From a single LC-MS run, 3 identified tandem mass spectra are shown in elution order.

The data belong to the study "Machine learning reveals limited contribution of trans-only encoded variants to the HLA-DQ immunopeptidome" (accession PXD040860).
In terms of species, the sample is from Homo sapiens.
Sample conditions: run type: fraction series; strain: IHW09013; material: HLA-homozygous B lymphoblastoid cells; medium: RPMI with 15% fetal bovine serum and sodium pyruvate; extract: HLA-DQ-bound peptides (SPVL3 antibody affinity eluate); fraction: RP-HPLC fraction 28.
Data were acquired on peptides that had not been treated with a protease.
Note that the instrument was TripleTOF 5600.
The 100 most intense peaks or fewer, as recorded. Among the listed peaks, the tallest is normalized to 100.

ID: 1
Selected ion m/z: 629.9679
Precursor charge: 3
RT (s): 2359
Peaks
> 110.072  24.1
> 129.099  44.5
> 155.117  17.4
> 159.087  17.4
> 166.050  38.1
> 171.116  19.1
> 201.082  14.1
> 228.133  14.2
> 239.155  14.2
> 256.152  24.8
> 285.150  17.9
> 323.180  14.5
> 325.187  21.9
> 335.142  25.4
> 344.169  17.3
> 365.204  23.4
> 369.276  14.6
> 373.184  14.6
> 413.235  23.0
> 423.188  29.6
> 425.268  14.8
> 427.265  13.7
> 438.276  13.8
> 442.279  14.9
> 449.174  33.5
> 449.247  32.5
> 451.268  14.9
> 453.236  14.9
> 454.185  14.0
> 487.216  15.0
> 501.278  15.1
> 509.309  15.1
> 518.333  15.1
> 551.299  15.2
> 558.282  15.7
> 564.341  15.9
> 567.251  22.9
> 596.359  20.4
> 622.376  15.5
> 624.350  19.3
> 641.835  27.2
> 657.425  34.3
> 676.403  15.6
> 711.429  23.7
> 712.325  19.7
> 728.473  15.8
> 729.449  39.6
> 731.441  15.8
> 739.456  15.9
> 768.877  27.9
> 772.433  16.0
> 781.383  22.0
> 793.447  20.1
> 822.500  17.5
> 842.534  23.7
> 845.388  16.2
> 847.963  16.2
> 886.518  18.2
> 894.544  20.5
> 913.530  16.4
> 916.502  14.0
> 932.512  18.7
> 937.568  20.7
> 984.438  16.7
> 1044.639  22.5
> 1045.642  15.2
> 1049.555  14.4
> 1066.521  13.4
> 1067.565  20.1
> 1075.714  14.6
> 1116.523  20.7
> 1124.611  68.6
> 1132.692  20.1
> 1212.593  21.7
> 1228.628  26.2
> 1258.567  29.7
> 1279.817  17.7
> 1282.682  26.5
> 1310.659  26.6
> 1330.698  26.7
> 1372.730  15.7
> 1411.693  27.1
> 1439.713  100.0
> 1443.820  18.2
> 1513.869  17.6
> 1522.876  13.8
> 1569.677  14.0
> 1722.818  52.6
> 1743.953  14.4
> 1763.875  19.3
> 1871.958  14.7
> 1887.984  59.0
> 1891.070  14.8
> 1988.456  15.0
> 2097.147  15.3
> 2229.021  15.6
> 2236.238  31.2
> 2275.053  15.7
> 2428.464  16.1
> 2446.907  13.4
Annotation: y1 +M(+15.99) at 166.050 | y3 +PW at 449.174 | b3 +PNI at 325.187 | b4 +L at 438.276 | b9 at 1067.565 | b10 +G at 1124.611 | b11 +W at 1310.659 | b12 +E at 1439.713 | b13^2 +P at 768.877 | b14 +W at 1722.818 | b9-H2O at 1049.555 | a11 at 1282.682 | a12 at 1411.693
Likeliest peptide: PNILGRTWEGWEPWM(+15.99)
ID confidence: near certain

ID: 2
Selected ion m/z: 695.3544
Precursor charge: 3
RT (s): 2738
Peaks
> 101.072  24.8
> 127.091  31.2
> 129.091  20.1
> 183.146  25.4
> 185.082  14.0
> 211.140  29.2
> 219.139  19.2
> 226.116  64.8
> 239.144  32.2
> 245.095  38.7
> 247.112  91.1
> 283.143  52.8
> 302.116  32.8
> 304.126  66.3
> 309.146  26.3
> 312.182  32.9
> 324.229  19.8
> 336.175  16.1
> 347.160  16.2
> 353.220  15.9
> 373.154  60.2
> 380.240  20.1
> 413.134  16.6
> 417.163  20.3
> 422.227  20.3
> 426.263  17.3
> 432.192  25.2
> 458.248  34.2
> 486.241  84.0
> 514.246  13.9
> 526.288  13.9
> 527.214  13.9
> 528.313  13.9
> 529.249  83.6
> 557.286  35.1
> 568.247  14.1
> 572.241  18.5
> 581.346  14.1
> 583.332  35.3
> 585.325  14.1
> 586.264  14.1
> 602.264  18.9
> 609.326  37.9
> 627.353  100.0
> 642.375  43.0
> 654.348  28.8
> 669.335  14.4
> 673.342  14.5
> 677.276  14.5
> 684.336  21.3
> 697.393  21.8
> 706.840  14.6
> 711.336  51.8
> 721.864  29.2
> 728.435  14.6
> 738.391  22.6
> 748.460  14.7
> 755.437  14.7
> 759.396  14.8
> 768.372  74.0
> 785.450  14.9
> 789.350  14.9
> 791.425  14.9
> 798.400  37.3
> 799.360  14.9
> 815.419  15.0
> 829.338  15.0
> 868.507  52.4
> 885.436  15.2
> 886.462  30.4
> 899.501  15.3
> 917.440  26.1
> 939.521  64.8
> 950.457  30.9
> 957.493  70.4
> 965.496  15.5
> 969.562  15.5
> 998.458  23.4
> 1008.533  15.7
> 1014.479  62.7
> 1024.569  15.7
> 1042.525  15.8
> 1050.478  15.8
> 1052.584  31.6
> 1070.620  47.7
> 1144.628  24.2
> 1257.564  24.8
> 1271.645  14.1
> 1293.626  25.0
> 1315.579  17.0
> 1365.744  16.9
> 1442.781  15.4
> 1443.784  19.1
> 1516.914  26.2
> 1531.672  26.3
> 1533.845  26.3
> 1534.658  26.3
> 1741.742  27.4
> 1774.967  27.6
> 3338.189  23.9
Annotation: y2 +PM at 247.112 | y4 +QG at 432.192 | y5 +P at 529.249 | y9 at 917.440 | y10 +P at 1014.479 | b3 +MAT at 304.126 | b6 +PLL at 627.353 | b8 +MQ at 886.462 | b9 +A at 957.493 | b10-H2O at 1052.584 | p^2 at 1042.525 | int PQG at 283.143 | int PM(+15.99)G at 302.116 | int PLL at 324.229 | int PM(+15.99)GA at 373.154 | int PM(+15.99)GAL at 486.241 | int PLLMQ at 583.332 | imm Q at 101.072
Likeliest peptide: MATPLLMQALPM(+15.99)GALPQGPM
ID confidence: very likely

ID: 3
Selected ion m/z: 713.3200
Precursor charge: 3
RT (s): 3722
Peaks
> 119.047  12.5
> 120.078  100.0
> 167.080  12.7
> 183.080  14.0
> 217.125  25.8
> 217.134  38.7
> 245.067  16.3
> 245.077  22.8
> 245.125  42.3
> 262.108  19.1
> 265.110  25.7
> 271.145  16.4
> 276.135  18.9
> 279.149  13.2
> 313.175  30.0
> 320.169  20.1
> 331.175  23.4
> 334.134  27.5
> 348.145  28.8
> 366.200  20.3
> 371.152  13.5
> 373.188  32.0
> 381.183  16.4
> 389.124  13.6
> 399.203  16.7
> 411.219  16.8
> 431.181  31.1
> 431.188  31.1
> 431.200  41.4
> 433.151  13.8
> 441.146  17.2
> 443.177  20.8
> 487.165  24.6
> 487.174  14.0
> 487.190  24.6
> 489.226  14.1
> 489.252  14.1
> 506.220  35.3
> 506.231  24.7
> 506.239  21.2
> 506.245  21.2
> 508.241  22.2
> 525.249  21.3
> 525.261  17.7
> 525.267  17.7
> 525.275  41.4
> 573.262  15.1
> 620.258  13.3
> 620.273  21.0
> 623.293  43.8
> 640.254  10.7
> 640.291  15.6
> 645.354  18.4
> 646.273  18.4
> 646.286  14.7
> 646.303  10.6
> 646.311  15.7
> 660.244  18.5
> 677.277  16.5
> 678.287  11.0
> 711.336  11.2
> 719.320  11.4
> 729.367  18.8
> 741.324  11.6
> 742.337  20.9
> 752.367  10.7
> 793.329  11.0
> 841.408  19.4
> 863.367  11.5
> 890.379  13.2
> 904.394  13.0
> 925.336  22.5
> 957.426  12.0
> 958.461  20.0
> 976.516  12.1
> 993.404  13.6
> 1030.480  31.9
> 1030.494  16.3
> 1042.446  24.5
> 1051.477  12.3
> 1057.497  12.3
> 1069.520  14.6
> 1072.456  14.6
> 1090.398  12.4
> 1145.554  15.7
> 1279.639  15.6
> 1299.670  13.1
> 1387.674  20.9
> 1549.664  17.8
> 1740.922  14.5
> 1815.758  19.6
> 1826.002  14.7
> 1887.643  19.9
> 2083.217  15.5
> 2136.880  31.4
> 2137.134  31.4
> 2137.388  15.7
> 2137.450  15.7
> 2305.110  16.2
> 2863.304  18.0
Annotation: y2 +QD at 262.108 | y4 +PF at 506.220 | y5 +N at 620.273 | y6 +V at 719.320 | y9 +PVD at 1030.480 | y10 +D at 1145.554 | b3 +(+42.01)-SAF at 348.145 | b9 at 993.404 | y2-NH3 at 245.077 | b2-H2O at 183.080 | b6-H2O at 660.244 | b8-H2O at 904.394 | b10-H2O at 1090.398 | a3 at 320.169 | imm F at 120.078
Likeliest peptide: (+42.01)-SAFDTNPFADPVDVNPFQD
ID confidence: very likely